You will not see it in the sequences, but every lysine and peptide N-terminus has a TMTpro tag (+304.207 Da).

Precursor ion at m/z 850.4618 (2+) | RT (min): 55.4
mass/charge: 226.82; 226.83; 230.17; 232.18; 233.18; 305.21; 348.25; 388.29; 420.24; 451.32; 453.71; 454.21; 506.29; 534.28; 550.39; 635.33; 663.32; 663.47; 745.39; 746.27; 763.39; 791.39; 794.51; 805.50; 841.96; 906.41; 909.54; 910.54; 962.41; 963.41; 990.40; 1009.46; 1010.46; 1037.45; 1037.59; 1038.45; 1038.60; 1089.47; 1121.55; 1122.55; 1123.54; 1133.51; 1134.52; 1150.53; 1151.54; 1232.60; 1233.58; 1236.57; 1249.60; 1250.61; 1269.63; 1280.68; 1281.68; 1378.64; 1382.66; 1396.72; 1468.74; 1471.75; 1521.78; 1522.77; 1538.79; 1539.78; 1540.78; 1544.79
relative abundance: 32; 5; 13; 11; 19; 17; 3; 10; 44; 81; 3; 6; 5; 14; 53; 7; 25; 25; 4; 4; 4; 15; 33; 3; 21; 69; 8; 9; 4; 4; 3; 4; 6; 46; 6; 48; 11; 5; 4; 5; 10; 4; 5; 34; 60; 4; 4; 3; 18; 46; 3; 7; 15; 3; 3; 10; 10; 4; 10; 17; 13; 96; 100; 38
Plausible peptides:
1) DNEQDMIVK, probability 0.99
PTMs: only the fixed ones; Calculated mass: 1698.9108 Da; Bond coverage: 8 of 8; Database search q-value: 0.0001; Stretches of unproven order: none
Peak assignments: tag ion 305.21; b1 420.24; y1 451.32; a2 506.29; b2 534.28; y2 550.39; a3 635.33; b3 663.32; y3 663.47; a4 763.39; b4 791.39; y4 794.51; p-NH3++ 841.96; b5 906.41; y5 909.54; a6 1009.46; b6 1037.45; y6 1037.59; b6 M+1 1038.45; b7-NH3 1133.51; b7-NH3 M+1 1134.52; b7 1150.53; b8 1249.60; y8 1280.68

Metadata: Digested with trypsin. Acquisition was done on Orbitrap Fusion Lumos.